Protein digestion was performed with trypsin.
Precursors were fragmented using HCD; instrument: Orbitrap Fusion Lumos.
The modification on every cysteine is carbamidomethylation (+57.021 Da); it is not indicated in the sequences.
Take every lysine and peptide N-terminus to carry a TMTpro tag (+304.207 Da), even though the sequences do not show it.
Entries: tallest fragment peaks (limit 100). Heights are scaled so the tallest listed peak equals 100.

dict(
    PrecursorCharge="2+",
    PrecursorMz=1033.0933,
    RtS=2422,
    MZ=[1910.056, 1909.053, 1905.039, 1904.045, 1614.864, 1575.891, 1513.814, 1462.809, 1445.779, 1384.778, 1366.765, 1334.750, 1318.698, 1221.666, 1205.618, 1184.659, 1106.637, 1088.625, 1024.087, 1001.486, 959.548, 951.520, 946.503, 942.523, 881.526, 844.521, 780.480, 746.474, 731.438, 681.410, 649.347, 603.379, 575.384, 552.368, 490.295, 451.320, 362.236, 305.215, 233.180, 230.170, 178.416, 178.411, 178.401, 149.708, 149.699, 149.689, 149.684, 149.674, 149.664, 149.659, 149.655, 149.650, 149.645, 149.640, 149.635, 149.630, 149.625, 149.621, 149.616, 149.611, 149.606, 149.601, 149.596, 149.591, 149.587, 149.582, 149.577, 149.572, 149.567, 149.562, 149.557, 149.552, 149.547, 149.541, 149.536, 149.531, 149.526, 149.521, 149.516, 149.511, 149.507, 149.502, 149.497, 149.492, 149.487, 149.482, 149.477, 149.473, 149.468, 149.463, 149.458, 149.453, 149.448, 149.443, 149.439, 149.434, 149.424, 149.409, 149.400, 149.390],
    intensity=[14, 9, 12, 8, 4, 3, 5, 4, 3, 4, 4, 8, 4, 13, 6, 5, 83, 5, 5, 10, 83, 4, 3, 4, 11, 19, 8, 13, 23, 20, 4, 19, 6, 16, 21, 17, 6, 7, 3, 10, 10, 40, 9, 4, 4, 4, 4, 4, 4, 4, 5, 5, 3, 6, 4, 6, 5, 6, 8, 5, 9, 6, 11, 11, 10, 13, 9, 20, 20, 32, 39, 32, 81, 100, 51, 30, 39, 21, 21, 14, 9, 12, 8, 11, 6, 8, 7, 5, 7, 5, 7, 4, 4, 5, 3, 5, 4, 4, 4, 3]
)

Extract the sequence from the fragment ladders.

At charge 2+, a precursor m/z of 1033.0933 gives a neutral mass of 2064.172 Da.

From a start of water plus a proton (19.018), the y ions read from the C-terminal end:
y1 451.320: +432.302 = K(+304.21)
y2 552.368: +101.048 = T
y3 681.410: +129.042 = E
y4 780.480: +99.070 = V
y5 881.526: +101.046 = T
y7 1106.637: +225.111 = possibly P + Q (order not shown)
y8 1221.666: +115.029 = D
y9 1334.750: +113.084 = L/I
y10 1462.809: +128.059 = Q
y11 1575.891: +113.082 = L/I
Whole peptide (MH+) minus the last y ion: 489.29 = possibly A + N, or G + Q, after taking off the terminal +304.21 (order not shown)

For the b series, read from the N-terminus and start from a proton (1.007):
b1 362.236: +361.229 = G with the terminal +304.21
b2 490.295: +128.059 = Q
b3 603.379: +113.084 = L/I
b4 731.438: +128.059 = Q
b5 844.521: +113.083 = L/I
b6 959.548: +115.027 = D
b8 1184.659: +225.111 = possibly P + Q (order not shown)
b10 1384.778: +200.119 = possibly L/I + S, or T + V (order not shown)
b11 1513.814: +129.036 = E
b12 1614.864: +101.050 = T
How far from the last b ion to MH+ minus water? 432.30 = K(+304.21)

So far the sequence reads GQLQLD(225.111 Da)TVETK, with masses in place of the unread parts. Read L as L or I.

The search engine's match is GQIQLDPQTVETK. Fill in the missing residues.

The gap of 225.111 is PQ, calculated 225.111.
Whole peptide: calculated 2064.171 Da, measured 2064.172.

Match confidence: almost certain
Fragment annotation:
1106.637 → y7
959.548 → b6
731.438 → b4
490.295 → b2
681.410 → y3
603.379 → b3
844.521 → b5
451.320 → y1
552.368 → y2
1221.666 → y8
881.526 → y5
780.480 → y4
1334.750 → y9
305.215 → cleaved tag
575.384 → a3
362.236 → b1
1184.659 → b8
1513.814 → b11
1088.625 → y7-H2O
1024.087 → p-H2O^2+
1462.809 → y10
942.523 → b6-NH3
1366.765 → b10-H2O
1384.778 → b10
1614.864 → b12
1445.779 → y10-NH3
1575.891 → y11